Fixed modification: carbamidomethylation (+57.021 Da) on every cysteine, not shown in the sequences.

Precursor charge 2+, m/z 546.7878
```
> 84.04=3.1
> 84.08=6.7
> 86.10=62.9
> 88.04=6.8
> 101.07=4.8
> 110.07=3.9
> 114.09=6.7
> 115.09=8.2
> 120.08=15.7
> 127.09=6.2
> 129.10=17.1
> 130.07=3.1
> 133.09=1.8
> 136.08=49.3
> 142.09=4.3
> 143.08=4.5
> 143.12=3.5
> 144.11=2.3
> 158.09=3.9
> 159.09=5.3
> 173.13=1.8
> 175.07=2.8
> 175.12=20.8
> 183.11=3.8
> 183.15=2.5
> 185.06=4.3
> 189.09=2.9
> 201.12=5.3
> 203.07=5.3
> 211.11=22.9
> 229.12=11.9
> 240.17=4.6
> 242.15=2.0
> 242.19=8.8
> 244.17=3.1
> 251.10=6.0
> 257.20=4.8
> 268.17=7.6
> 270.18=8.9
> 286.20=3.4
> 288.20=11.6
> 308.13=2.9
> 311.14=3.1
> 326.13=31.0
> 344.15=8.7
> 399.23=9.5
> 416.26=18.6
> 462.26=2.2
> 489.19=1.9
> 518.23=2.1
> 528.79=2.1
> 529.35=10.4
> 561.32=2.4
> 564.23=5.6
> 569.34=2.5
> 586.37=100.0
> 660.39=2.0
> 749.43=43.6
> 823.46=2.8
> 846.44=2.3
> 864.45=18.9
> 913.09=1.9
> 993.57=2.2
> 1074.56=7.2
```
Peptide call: [Formyl]-LSDYGLQLR
P(correct): 0.85
Modifications: formylation on the N-terminus
Bond coverage: 8 of 8
Protein: Small ribosomal subunit protein uS4 (rpsD, O52759)
Taxon: Pseudomonas aeruginosa
Observed mass: 1091.561 Da
Annotated peaks: Q-NH3 immonium 84.04; L/I immonium 86.10; D immonium 88.04; Q immonium 101.07; a1+ 114.09; Y immonium 136.08; b1+ 142.09; y1-NH3+ 158.09; int. SD-CO 175.07; y1+ 175.12; int. SD-H2O 185.06; a2+ 201.12; int. SD 203.07; b2-H2O+ 211.11; b2+ 229.12; int. LQ 242.15; y2+ 288.20; b3-H2O+ 326.13; b3+ 344.15; y3-NH3+ 399.23; y3+ 416.26; b4-H2O+ 489.19; y4+ 529.35; b5+ 564.23; y5-NH3+ 569.34; y5+ 586.37; y6+ 749.43; y7-H2O+ 846.44; y7+ 864.45

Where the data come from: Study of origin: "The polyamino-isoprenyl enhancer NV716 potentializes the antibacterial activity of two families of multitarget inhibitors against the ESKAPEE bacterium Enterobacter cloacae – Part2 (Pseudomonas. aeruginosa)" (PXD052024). Sample source (organism): Pseudomonas aeruginosa BWHPSA046. Conditions of this sample: strain: PAO1; material: total cell lysate; extract: streptavidin enrichment of desthiobiotin-clicked proteins. Proteolysis: trypsin. Source instrument: Q Exactive Plus. Note that fragments of known charge are reported as if singly charged.